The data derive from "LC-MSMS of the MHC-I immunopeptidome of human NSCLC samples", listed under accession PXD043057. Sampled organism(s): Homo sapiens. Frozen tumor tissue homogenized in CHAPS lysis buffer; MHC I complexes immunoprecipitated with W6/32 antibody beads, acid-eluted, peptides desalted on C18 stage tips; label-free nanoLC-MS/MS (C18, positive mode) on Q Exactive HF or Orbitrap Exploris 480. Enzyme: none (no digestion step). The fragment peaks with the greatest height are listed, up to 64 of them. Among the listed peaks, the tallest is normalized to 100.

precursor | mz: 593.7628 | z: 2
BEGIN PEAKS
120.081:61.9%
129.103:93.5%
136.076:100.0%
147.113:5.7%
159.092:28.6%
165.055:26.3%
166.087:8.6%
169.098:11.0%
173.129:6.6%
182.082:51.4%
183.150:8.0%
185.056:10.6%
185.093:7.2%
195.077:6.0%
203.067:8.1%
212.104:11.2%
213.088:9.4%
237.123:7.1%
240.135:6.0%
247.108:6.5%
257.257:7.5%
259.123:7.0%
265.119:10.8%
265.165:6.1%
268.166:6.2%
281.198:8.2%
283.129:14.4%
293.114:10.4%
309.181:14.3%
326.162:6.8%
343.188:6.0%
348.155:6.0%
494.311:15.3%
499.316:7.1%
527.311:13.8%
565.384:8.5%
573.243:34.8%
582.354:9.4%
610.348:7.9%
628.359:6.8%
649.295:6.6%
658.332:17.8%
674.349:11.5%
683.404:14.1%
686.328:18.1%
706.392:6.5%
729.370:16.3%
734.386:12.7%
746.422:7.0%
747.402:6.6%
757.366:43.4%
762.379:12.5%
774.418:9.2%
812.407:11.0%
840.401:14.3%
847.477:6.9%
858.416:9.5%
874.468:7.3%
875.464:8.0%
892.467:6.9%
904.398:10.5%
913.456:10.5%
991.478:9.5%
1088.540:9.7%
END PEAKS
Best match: DDWRIAM[Oxidation]TY
Match probability: 99%
Mods: oxidation on M7
Molecular formula: C52H75N13O17S
Calculated monoisotopic mass: 1185.5125 Da
Precursor mass error: -1.2 ppm
Intensity explained: 41%
Observed mass: 1185.511 Da
Assigned peaks:
BEGIN PEAKS
120.081:61.9% ?
129.103:93.5% ?
136.076:100.0% imm. Y
147.113:5.7% ?
159.092:28.6% imm. W
165.055:26.3% ?
166.087:8.6% ?
169.098:11.0% ?
173.129:6.6% ?
182.082:51.4% y1
183.150:8.0% ?
185.056:10.6% ?
185.093:7.2% ?
195.077:6.0% ?
203.067:8.1% a2
212.104:11.2% ?
213.088:9.4% ?
237.123:7.1% ?
240.135:6.0% ?
247.108:6.5% ?
257.257:7.5% ?
259.123:7.0% ?
265.119:10.8% y2-18
265.165:6.1% ?
268.166:6.2% ?
281.198:8.2% ?
283.129:14.4% y2
293.114:10.4% ?
309.181:14.3% ?
326.162:6.8% ?
343.188:6.0% ?
348.155:6.0% ?
494.311:15.3% ?
499.316:7.1% ?
527.311:13.8% int. WRIA
565.384:8.5% ?
573.243:34.8% b4
582.354:9.4% ?
610.348:7.9% ?
628.359:6.8% ?
649.295:6.6% ?
658.332:17.8% a5
674.349:11.5% ?
683.404:14.1% ?
686.328:18.1% b5
706.392:6.5% y6-64
729.370:16.3% a6
734.386:12.7% ?
746.422:7.0% ?
747.402:6.6% ?
757.366:43.4% b6
762.379:12.5% ?
774.418:9.2% ?
812.407:11.0% ?
840.401:14.3% b7-64
847.477:6.9% ?
858.416:9.5% ?
874.468:7.3% ?
875.464:8.0% ?
892.467:6.9% y7-64
904.398:10.5% b7
913.456:10.5% ?
991.478:9.5% ?
1088.540:9.7% ?
END PEAKS